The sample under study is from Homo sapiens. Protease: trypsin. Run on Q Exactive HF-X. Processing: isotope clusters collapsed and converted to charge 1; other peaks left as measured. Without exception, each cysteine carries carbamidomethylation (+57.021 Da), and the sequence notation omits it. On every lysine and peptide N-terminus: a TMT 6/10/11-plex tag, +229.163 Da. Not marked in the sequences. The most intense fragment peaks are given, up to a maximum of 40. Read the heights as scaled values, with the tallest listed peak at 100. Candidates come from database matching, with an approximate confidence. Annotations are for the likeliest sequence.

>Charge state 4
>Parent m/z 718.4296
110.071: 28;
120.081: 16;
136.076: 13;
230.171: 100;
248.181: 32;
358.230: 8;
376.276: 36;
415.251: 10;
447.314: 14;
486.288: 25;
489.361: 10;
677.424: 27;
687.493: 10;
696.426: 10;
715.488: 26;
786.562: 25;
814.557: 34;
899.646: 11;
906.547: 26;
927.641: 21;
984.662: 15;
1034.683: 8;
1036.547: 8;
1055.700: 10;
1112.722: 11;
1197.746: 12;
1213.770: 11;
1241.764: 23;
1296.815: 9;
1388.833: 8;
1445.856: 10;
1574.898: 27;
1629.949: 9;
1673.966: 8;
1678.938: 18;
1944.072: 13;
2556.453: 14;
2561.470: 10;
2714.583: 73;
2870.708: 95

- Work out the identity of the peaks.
  y(1) 376.276; y(2) 489.361; y(4) 677.424; y(5) 1034.683; y(6) 1197.746; y(7) 1296.815; y(10) 1629.949; y(14) 1944.072; b(1) 358.230; b(2) 715.488; b(3) 814.557; b(4) 927.641; b(5) 984.662; b(6) 1055.700; b(7) 1112.722; b(8) 1241.764; b(9) 1388.833; b(10) 1445.856; b(11) 1574.898; b(12) 1673.966; a(2) 687.493; a(3) 786.562; a(4) 899.646; a(8) 1213.770; precursor 2870.708; imm. F 120.081; imm. Y 136.076; whole tag 230.171

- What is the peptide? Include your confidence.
  QKVIGAGEFGEVYKGMLK, probability 99%

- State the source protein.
  Ephrin type-A receptor 2 (EPHA2, P29317), residues 616 to 633.

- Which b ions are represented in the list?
  b1, b2, b3, b4, b5, b6, b7, b8, b9, b10, b11 and b12.

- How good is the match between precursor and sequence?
  The m/z should be 718.4301 in theory, so the error is -0.6 ppm.